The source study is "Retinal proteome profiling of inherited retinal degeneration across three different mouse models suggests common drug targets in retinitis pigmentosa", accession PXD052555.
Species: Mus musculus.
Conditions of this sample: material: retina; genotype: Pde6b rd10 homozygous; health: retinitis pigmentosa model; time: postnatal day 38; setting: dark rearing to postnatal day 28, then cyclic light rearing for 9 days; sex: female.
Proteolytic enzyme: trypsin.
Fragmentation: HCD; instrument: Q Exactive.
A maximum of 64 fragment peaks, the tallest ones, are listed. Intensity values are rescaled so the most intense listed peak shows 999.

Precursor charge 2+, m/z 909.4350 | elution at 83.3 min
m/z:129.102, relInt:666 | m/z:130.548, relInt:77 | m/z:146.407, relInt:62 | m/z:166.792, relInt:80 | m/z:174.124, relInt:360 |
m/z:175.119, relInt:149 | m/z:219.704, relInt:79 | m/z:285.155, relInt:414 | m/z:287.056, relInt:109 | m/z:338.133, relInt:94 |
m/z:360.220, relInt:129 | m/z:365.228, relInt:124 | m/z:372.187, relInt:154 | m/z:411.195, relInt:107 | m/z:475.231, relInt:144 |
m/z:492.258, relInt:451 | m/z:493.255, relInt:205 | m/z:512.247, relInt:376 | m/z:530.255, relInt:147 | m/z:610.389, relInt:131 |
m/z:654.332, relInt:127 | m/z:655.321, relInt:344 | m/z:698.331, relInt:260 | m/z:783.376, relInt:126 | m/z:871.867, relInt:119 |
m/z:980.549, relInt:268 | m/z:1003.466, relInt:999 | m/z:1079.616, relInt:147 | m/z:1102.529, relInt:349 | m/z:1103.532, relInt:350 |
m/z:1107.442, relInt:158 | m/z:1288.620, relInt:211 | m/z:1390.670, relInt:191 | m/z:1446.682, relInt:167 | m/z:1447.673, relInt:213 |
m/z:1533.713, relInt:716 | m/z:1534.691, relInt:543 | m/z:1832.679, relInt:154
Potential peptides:
1) (+57.02)-VQSGTWVGYQYPGYR (confidence 75%)
Peak identities:
y8: 1003.466
y13: 1533.713
a1: 129.102
y4: 492.258
b2: 285.155
b5-H2O: 512.247
y9 iso1: 1103.532
y9: 1102.529
y5: 655.321
b6-H2O: 698.331
y10: 1288.620
y12: 1446.682
b3: 372.187
y1: 175.119
b5: 530.255
y4-NH3: 475.231
y6: 783.376
b4-H2O: 411.195